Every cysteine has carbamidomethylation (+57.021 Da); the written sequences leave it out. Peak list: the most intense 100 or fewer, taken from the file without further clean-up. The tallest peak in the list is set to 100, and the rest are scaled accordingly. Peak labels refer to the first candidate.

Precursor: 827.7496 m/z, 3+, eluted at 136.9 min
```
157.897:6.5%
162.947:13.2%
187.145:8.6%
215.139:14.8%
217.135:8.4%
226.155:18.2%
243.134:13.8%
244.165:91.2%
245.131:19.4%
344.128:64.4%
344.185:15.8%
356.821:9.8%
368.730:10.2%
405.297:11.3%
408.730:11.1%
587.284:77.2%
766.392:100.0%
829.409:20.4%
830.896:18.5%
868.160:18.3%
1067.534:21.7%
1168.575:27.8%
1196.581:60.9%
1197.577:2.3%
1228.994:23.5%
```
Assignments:
y2 +PK	244.165
y5 +PMD	587.284
y7 +EL	829.409
b6	766.392
b9 +PFG	1067.534
b10 +E	1196.581
y2-H2O	226.155
a10	1168.575
TI-CO internal	187.145
TI internal	215.139
PF-CO internal	217.135
EI internal	243.134
PF internal	245.131
PMD internal	344.128
b10 iso1	1197.577
Best candidate: IREYFGPFGEIETIELPMDPK
Estimated probability: 90%
Modifications: none; Chemical formula: C115H173N25O34S; Calculated monoisotopic mass: 2480.2297 Da; Precursor error: -1.1 ppm; Intensity explained: 80%; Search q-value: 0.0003; Residues whose order the peaks leave open: I1-G6, P7-G9, I11-I14, E15-L16, P17-D19, P20-K21

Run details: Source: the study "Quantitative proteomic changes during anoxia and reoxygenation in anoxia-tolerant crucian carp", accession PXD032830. Sample details: organism: Carassius carassius. Proteolysis: trypsin. Acquisition instrument: Q Exactive.